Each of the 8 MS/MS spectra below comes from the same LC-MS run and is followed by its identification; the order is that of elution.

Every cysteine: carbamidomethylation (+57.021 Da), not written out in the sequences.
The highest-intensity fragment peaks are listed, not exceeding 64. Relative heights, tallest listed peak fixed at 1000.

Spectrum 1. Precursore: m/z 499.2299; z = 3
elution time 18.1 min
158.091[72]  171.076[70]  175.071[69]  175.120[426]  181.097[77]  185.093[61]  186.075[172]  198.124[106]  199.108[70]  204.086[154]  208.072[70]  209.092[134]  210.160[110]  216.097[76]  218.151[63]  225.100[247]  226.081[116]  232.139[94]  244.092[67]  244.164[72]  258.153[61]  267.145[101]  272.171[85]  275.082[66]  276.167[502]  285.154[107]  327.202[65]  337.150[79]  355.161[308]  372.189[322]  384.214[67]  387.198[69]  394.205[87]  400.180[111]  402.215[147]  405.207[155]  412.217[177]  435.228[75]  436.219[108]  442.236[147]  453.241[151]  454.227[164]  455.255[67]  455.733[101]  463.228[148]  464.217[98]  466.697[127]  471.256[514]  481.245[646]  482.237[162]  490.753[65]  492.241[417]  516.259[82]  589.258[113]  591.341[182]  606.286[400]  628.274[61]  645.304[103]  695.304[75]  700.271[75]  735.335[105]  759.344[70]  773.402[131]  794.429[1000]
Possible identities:
* KLCNENENSETR isolated at M+2 (near certain)
Ions assigned: [(276.167, "y2+"), (175.120, "y1+"), (492.241, "y4+"), (606.286, "y5+"), (405.207, "y3+"), (402.215, "b3+"), (589.258, "y5-NH3+"), (735.335, "y6+"), (645.304, "b5+"), (516.259, "b4+"), (158.091, "y1-NH3+"), (759.344, "b6+"), (387.198, "y3-H2O+"), (384.214, "b3-H2O+"), (258.153, "y2-H2O+"), (628.274, "b5-NH3+")]

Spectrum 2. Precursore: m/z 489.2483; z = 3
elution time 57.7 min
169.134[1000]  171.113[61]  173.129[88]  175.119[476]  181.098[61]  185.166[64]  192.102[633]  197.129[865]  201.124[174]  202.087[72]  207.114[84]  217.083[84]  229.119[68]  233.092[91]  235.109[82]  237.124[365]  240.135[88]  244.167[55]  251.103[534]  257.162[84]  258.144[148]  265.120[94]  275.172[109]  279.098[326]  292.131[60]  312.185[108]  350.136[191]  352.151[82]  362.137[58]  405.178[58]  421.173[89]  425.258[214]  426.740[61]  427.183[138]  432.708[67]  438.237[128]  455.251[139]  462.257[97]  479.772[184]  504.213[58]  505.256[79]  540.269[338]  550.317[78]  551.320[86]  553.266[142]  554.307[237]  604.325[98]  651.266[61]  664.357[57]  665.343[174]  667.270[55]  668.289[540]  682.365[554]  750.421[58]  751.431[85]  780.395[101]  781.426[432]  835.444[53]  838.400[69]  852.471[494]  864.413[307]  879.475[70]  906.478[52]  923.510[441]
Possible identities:
* YTNYAAVQELHR isolated at M+1 (near certain)
Ions assigned: [(682.365, "y5+"), (852.471, "y7+"), (175.119, "y1+"), (923.510, "y8+"), (781.426, "y6+"), (237.124, "a2+"), (554.307, "y4+"), (425.258, "y3+"), (665.343, "y5-NH3+"), (462.257, "y8++"), (265.120, "b2+"), (426.740, "y7++"), (362.137, "b3-NH3+"), (664.357, "y5-H2O+"), (667.270, "b6-NH3+"), (835.444, "y7-NH3+"), (906.478, "y8-NH3+")]

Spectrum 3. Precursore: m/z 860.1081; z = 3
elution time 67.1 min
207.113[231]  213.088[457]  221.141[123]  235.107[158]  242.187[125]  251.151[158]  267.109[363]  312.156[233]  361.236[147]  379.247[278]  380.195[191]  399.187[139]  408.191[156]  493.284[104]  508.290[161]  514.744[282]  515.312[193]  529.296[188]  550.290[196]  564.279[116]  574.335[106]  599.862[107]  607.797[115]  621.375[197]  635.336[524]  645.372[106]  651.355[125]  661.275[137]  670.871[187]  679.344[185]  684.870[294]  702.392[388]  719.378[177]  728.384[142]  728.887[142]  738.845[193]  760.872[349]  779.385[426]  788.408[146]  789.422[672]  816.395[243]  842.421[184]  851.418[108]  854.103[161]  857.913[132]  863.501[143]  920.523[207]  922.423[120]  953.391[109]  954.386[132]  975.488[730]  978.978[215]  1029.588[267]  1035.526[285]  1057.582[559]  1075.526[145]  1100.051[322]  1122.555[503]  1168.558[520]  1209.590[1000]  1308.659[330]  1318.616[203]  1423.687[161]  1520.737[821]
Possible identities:
* KIHEILEGHPDVSFDASGAQATVR isolated at M+1 (near certain)
Ions assigned: [(1209.590, "y12+"), (1520.737, "y15+"), (975.488, "y10+"), (789.422, "y8+"), (1057.582, "b9+"), (635.336, "b11++"), (1122.555, "y11+"), (213.088, "int. PD"), (779.385, "y22+++"), (702.392, "y7+"), (267.109, "int. HE"), (760.872, "y15++"), (1308.659, "y13+"), (1100.051, "y21++"), (684.870, "b12++"), (1035.526, "y20++"), (379.247, "b3+"), (1029.588, "a9+"), (312.156, "int. PDV"), (207.113, "int. SF-CO"), (978.978, "y19++"), (920.523, "b8+"), (621.375, "b5+"), (380.195, "int. IHE"), (529.296, "b9++"), (719.378, "b13-H2O++"), (508.290, "b4+"), (1423.687, "y14+"), (854.103, "prec-NH3+++"), (251.151, "int. IH"), (235.107, "int. SF"), (361.236, "b3-H2O+"), (863.501, "b7+"), (728.887, "b13++ 13C"), (728.384, "b13++"), (399.187, "int. PDVS"), (857.913, "y17++"), (242.187, "b2+"), (645.372, "y6+"), (574.335, "y5+")]

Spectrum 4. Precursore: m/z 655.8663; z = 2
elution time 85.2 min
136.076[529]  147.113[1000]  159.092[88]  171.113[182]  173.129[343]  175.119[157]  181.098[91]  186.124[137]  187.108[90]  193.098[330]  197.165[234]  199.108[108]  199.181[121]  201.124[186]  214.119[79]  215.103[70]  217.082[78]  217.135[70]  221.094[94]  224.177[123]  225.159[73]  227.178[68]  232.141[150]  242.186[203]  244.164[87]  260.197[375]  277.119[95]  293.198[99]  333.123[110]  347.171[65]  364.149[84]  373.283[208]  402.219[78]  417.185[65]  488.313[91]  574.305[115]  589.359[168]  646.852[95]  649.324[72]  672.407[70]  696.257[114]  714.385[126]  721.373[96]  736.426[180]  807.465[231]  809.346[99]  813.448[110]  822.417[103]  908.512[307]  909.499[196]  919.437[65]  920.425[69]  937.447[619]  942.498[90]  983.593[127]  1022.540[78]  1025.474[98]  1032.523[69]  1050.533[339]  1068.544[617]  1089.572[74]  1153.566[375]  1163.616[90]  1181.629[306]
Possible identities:
* KLCTAFTDLLK isolated at M+1 (near certain)
Ions assigned: [(147.113, "y1+"), (937.447, "b8+"), (1068.544, "y9+"), (260.197, "y2+"), (1050.533, "b9+"), (908.512, "y8+"), (1181.629, "y10+"), (807.465, "y7+"), (373.283, "y3+"), (242.186, "b2+"), (736.426, "y6+"), (589.359, "y5+"), (224.177, "b2-H2O+"), (199.181, "int. LL-CO"), (574.305, "b5+"), (333.123, "int. CTA"), (822.417, "b7+"), (721.373, "b6+"), (646.852, "prec-NH3++"), (488.313, "y4+"), (1163.616, "b10+"), (364.149, "int. FTD"), (402.219, "b3+"), (217.082, "int. TD"), (1022.540, "a9+"), (225.159, "b2-NH3+"), (920.425, "b8-NH3+"), (1032.523, "b9-H2O+"), (227.178, "int. LL"), (919.437, "b8-H2O+")]

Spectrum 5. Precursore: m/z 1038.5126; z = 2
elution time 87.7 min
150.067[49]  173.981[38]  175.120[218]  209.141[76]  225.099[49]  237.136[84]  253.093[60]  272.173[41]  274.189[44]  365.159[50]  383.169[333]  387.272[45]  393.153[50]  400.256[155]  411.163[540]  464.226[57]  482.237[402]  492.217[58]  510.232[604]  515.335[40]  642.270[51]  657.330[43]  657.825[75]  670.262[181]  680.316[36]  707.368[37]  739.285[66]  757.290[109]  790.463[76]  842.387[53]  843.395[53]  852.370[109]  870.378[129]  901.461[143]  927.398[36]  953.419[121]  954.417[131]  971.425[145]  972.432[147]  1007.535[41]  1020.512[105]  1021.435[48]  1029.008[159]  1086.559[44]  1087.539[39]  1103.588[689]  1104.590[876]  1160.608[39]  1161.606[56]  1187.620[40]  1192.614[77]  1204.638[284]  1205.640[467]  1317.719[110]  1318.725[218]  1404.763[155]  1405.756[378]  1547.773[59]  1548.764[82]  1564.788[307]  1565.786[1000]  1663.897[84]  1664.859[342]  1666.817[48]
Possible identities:
* GTDHVCSLTPSEFQQLVR isolated at M+2 (very likely)
Ions assigned: [(1565.786, "y13+ 13C"), (1104.590, "y9+ 13C"), (1103.588, "y9+"), (510.232, "b5+"), (411.163, "b4+"), (1205.640, "y10+ 13C"), (482.237, "a5+"), (1405.756, "y12+ 13C"), (383.169, "a4+"), (1564.788, "y13+"), (1204.638, "y10+"), (1318.725, "y11+ 13C"), (175.120, "y1+"), (670.262, "b6+"), (1029.008, "prec-NH3++"), (1404.763, "y12+"), (972.432, "b9+ 13C"), (971.425, "b9+"), (954.417, "b9-H2O+ 13C"), (870.378, "b8+"), (953.419, "b9-H2O+"), (1317.719, "y11+"), (757.290, "b7+"), (852.370, "b8-H2O+"), (237.136, "int. HV"), (1548.764, "y13-NH3+ 13C"), (790.463, "y6+"), (209.141, "int. HV-CO"), (739.285, "b7-H2O+"), (253.093, "int. DH"), (1547.773, "y13-NH3+"), (492.217, "b5-H2O+"), (843.395, "a8+ 13C"), (842.387, "a8+"), (642.270, "a6+"), (393.153, "b4-H2O+"), (225.099, "int. DH-CO"), (387.272, "y3+"), (1086.559, "y9-NH3+"), (274.189, "y2+"), (1187.620, "y10-NH3+"), (515.335, "y4+")]

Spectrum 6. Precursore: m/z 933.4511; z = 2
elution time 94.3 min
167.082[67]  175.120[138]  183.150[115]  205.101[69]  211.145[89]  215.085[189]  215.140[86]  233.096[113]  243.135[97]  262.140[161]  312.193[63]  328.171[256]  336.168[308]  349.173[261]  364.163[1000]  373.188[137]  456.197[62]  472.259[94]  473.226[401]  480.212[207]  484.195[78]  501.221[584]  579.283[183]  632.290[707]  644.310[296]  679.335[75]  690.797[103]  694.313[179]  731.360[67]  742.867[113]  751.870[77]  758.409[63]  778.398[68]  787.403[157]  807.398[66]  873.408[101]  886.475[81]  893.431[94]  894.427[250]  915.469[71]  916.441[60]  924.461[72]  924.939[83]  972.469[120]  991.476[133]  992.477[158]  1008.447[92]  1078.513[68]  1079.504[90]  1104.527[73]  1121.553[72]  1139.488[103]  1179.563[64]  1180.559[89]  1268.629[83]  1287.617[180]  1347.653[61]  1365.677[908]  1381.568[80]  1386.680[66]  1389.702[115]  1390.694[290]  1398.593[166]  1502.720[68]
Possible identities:
* MTLEPLTSPYVPGTDDK isolated at M+2 (very likely)
Ions assigned: [(632.290, "y6+"), (1390.694, "y13+ 13C"), (328.171, "b3-H2O+"), (894.427, "y8+"), (215.085, "b2-H2O+"), (262.140, "y2+"), (992.477, "y9+ 13C"), (991.476, "y9+"), (1389.702, "y13+"), (233.096, "b2+"), (1180.559, "y11+ 13C"), (205.101, "a2+"), (1078.513, "y10+"), (731.360, "y7+"), (807.398, "y15-H2O++"), (1386.680, "b13+"), (1179.563, "y11+"), (312.193, "int. PLT")]

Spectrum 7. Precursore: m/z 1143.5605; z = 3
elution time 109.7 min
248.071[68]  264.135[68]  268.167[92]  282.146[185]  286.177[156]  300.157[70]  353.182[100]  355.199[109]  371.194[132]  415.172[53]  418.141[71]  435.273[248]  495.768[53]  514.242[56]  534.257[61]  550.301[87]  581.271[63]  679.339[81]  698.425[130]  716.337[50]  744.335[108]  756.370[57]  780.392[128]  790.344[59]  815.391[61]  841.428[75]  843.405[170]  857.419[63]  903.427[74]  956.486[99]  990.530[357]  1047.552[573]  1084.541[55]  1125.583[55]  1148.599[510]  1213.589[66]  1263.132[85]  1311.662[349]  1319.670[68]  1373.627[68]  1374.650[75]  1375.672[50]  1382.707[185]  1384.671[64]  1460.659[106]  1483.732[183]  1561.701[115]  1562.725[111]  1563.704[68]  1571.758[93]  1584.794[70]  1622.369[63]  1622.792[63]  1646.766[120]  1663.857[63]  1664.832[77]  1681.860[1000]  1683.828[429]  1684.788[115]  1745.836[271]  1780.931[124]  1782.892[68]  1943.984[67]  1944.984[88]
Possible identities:
* ALTSCEQLSELNHYVPTTAYTGPLTEDFLR isolated at M+2 (very likely)
Ions assigned: [(1681.860, "y15+"), (1047.552, "y9+"), (1148.599, "y10+"), (990.530, "y8+"), (1311.662, "y11+"), (1745.836, "b15+"), (435.273, "y3+"), (282.146, "int. PTT-H2O"), (1382.707, "y12+"), (286.177, "b3+"), (371.194, "int. EQL"), (780.392, "y6+"), (1780.931, "y16+"), (1646.766, "b14+"), (1562.725, "y27-NH3++"), (355.199, "b4-H2O+"), (353.182, "int. EQL-H2O"), (268.167, "b3-H2O+"), (1944.984, "y17+ 13C"), (550.301, "y4+"), (679.339, "y5+"), (1664.832, "y15-NH3+"), (841.428, "y15++"), (903.427, "b8+"), (418.141, "int. CEQ"), (300.157, "int. PTT"), (1584.794, "y14+"), (248.071, "int. SC"), (1943.984, "y17+"), (534.257, "int. PTTAY"), (790.344, "b7+"), (514.242, "int. NHYV"), (415.172, "int. NHY"), (495.768, "y8++")]

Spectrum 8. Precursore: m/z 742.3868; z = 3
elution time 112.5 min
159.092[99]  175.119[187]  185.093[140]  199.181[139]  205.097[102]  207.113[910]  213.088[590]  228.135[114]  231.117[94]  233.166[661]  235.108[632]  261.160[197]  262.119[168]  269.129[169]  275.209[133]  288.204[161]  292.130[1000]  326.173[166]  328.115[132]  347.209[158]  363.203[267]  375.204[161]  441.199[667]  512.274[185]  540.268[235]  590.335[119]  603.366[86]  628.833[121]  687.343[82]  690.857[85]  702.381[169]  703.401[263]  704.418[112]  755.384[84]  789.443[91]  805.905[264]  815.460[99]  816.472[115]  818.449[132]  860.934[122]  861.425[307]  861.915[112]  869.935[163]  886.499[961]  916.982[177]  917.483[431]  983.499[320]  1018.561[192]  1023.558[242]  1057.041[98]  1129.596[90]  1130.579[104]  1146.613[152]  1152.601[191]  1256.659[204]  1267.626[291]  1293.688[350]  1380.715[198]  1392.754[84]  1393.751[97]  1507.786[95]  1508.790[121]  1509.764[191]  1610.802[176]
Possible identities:
* AYGVPDIDVFQTVDLWEKK isolated at M+2 (near certain)
Ions assigned: [(292.130, "b3+"), (207.113, "a2+"), (441.199, "int. PDID"), (235.108, "b2+"), (917.483, "y15++ 13C"), (1293.688, "y10+"), (540.268, "int. PDIDV"), (1018.561, "y8+"), (916.982, "y15++"), (326.173, "int. PDI"), (375.204, "int. VFQ"), (1146.613, "y9+"), (275.209, "y2+"), (818.449, "y6+"), (1508.790, "y12+ 13C"), (590.335, "y4+"), (159.092, "imm W"), (1393.751, "y11+ 13C"), (1507.786, "y12+"), (1129.596, "y9-NH3+"), (1392.754, "y11+")]

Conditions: Sampled organism(s): Bombyx mori. Sample details: material: whole animal; time: pupa, day 3 post-pupation; stage: pupa. Protein digestion was performed with trypsin. Note that the data were acquired on Orbitrap Exploris 480 with HCD fragmentation.